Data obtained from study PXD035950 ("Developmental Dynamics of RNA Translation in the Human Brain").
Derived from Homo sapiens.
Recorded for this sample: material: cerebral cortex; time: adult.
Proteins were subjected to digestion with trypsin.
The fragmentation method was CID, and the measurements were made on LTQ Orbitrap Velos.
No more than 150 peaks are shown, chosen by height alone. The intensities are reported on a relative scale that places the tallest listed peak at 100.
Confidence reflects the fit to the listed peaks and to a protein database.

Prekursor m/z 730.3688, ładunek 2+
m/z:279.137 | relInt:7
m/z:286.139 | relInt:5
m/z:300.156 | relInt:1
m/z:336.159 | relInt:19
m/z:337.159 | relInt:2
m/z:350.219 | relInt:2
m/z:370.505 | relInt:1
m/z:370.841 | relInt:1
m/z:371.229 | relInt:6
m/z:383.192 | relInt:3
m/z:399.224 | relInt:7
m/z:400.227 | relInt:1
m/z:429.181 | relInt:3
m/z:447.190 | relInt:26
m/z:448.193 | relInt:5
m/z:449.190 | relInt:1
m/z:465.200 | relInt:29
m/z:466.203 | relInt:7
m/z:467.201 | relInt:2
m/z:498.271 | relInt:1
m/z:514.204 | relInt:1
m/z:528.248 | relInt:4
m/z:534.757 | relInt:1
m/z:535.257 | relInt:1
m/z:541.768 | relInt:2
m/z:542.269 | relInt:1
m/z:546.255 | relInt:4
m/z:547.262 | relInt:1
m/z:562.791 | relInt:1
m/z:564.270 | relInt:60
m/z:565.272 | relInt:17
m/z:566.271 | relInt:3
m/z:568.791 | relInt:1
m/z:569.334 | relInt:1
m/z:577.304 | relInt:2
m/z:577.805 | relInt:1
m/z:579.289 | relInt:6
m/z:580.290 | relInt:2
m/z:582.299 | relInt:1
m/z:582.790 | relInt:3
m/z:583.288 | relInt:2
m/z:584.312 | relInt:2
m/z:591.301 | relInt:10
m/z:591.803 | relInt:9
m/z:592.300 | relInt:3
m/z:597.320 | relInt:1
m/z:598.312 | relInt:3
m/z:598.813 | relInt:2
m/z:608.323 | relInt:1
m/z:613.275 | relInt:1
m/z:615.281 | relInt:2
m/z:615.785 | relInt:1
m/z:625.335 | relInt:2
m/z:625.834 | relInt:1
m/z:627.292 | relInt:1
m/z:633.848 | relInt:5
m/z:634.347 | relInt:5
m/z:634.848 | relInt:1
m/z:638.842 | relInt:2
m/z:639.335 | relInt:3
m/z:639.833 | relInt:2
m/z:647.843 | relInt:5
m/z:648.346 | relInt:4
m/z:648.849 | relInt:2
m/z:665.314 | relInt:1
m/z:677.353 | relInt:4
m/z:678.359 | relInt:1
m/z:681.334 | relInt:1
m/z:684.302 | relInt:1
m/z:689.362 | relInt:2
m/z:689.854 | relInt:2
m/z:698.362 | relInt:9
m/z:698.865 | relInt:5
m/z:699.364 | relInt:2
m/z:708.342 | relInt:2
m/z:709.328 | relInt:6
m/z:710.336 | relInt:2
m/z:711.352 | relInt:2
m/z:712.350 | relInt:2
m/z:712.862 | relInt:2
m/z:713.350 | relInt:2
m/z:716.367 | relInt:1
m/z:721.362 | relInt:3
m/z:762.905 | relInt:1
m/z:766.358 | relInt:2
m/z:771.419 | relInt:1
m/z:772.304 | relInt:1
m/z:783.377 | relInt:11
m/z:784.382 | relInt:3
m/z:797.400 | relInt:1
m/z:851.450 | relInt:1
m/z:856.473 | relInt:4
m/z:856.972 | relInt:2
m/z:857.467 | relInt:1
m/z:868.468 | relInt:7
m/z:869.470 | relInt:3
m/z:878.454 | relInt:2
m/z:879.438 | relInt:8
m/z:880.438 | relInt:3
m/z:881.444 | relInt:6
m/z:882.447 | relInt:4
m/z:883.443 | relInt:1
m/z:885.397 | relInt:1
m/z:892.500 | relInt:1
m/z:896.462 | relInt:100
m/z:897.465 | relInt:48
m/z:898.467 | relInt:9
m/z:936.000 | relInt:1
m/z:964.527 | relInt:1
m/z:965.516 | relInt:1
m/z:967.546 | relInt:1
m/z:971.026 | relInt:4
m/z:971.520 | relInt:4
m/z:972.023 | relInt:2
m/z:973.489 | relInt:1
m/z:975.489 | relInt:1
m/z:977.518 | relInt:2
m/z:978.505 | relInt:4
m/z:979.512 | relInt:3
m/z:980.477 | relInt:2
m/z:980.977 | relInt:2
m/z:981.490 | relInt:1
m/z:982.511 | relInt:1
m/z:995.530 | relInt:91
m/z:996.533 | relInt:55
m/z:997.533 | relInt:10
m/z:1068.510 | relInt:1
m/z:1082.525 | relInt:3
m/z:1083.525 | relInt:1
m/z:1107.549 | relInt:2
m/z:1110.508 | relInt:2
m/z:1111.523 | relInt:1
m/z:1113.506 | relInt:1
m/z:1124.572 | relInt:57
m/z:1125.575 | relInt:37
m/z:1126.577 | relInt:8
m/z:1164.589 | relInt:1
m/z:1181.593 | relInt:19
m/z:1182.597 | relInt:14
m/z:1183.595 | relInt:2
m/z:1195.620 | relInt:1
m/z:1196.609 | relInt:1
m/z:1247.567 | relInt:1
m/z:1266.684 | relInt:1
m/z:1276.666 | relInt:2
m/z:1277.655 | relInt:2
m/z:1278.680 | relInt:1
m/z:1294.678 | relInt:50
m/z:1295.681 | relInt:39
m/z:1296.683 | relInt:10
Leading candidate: VIHDNFGIVEGLM[Oxidation] 0.99
Modified residues: oxidation on M13
Elemental formula: C65H102N16O20S
Precursor mass error: +3.7 ppm
Bond coverage: 9 of 12
Taxon: Homo sapiens
Measured neutral mass: 1458.723 Da
Cleavage: one end was not made by the enzyme
Assignments:
279.137: y2
286.139: VEG internal
300.156: EGL internal
336.159: y3
337.159: y3 iso1
350.219: b3
399.224: GIVE internal
400.227: GIVE internal iso1
447.190: y4-H2O
448.193: y4-H2O iso1
465.200: y4
466.203: y4 iso1
498.271: b9 2+
514.204: HDNF internal
546.255: y5-H2O
547.262: y5-H2O iso1
562.791: b10 2+
564.270: y5
565.272: y5 iso1
566.271: y5 iso2
579.289: b5
580.290: b5 iso1
582.299: b11-H2O 2+
582.790: b11-NH3 2+
583.288: b11-NH3 2+ iso1
591.301: b11 2+
591.803: b11 2+ iso1
592.300: b11 2+ iso2
615.281: y11-H2O 2+
615.785: y11-H2O 2+ iso1
638.842: b12-H2O 2+
639.335: b12-NH3 2+
639.833: b12-NH3 2+ iso1
647.843: b12 2+
648.346: b12 2+ iso1
648.849: b12 2+ iso2
677.353: y6
678.359: y6 iso1
698.362: parent-CH4SO 2+
698.865: parent-CH4SO 2+ iso1
699.364: parent-CH4SO 2+ iso2
708.342: b6-H2O
709.328: b6-NH3
710.336: b6-NH3 iso1
716.367: y7-H2O
721.362: parent-H2O 2+
766.358: b7-NH3
783.377: b7
784.382: b7 iso1
868.468: a8
869.470: a8 iso1
878.454: b8-H2O
879.438: b8-NH3
880.438: b8-NH3 iso1
881.444: y8
882.447: y8 iso1
883.443: y8 iso2
896.462: b8
897.465: b8 iso1
898.467: b8 iso2
977.518: b9-H2O
978.505: b9-NH3
979.512: b9-NH3 iso1
995.530: b9
996.533: b9 iso1
997.533: b9 iso2
1107.549: b10-NH3
1110.508: y10
1124.572: b10
1125.575: b10 iso1
1126.577: b10 iso2
1181.593: b11
1182.597: b11 iso1
1183.595: b11 iso2
1247.567: y11
1266.684: a12
1276.666: b12-H2O
1277.655: b12-NH3
1294.678: b12
1295.681: b12 iso1
1296.683: b12 iso2